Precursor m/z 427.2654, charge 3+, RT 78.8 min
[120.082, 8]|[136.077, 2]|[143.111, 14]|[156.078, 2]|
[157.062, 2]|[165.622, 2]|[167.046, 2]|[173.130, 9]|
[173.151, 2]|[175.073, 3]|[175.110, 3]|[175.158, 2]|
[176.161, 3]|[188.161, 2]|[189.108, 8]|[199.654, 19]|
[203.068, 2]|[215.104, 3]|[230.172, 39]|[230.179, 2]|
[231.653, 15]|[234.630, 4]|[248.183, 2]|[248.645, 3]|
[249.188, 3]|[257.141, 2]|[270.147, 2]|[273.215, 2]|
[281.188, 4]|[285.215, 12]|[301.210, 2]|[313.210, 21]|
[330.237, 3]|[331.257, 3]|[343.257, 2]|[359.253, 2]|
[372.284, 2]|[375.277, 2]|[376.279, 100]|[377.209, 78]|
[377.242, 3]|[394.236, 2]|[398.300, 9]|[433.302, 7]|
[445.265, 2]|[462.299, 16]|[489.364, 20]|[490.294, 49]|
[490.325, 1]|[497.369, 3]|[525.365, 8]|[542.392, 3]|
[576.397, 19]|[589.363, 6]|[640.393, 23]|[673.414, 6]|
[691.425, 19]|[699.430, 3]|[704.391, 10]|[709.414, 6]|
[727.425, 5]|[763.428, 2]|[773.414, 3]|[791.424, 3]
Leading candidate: [TMT6plex]-M[Oxidation]IVDSLK[TMT6plex]
Estimated confidence: 99%
Mods: a TMT 6/10/11-plex tag on the N-terminus, oxidation on M1 and a TMT 6/10/11-plex tag on K7 | Molecular formula: C51[13C]8H104N10[15N]2O16S | Calculated mass: 1278.7623 Da | Mass error: +9.4 ppm | Share of listed intensity explained: 67% | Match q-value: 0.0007 | Protein: Protein translocase subunit SecY (secY, B8G1Y6) | Residues: 1-7 | Neutral mass: 1278.774 Da | Order taken from the database: none
Explained peaks: 175.07 int DS-CO, 203.07 int DS, 215.10 int VD, 230.17 cleaved tag, 359.25 y1-NH3, 376.28 y1, 377.21 b1, 462.30 a2, 489.36 y2, 490.29 b2, 525.37 b3-CH4SO, 576.40 y3, 589.36 b3, 640.39 p++, 673.41 y4-H2O, 691.43 y4, 704.39 b4, 727.43 b5-CH4SO, 763.43 a5, 773.41 b5-H2O, 791.42 b5

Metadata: Sample organism: Desulfitobacterium hafniense DCB-2. Desulfitobacterium hafniense strain DCB-2 was grown in six conditions (pyruvate fermentation and five respiratory combinations of electron donors: pyruvate, lactate, H2; and acceptors: fumarate, the organohalide 3-chloro-4-hydroxyphenylacetate) to identify proteins linked to each energy metabolism. Triplicate cultures (18 samples) were split over two TMT10plex sets with a pooled bridge channel, each set fractionated into 12 OFF-Gel fractions. Sample conditions: strain: DCB-2; material: cells; extract: OFF-Gel peptide fraction; fraction: 07. Digested with trypsin. The mass spectrometer used was Orbitrap Fusion Lumos, with HCD as the fragmentation method.